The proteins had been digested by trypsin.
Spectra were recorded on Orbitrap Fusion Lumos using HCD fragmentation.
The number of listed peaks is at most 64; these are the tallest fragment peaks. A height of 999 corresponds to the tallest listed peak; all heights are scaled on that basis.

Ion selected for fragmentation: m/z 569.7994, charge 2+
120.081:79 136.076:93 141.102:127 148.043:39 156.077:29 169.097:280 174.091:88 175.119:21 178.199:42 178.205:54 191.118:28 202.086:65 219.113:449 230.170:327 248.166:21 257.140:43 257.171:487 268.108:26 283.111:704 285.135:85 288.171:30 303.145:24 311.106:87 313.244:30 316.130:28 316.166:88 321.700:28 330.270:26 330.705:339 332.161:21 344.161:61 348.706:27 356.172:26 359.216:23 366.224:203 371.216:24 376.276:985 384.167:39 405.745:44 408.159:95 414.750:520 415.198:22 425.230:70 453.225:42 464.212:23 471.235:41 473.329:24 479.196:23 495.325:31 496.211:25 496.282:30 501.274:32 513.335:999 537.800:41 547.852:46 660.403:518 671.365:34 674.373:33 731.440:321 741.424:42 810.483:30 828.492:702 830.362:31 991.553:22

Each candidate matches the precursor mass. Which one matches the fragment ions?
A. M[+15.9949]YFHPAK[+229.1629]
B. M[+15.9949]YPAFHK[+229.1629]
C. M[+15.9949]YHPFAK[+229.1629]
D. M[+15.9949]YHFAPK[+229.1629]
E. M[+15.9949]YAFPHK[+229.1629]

Candidate B.

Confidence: almost certain, 99%
Peak identities: 120.08 immonium F, 136.08 immonium Y, 141.10 internal PA-CO, 169.10 internal PA, 191.12 internal AF-CO, 219.11 internal AF, 230.17 cleaved tag, 257.14 internal FH-CO, 283.11 a2, 285.14 internal FH, 311.11 b2, 316.17 internal PAF, 332.16 internal YPA, 344.16 b3-CH4SO, 356.17 internal AFH, 366.22 y4++, 376.28 y1, 408.16 b3, 414.75 y5++, 415.20 b4-CH4SO, 453.23 internal PAFH, 479.20 b4, 495.33 y2-H2O, 496.28 y6++, 513.34 y2, 537.80 precursor-CH4SO++, 660.40 y3, 731.44 y4, 828.49 y5, 991.55 y6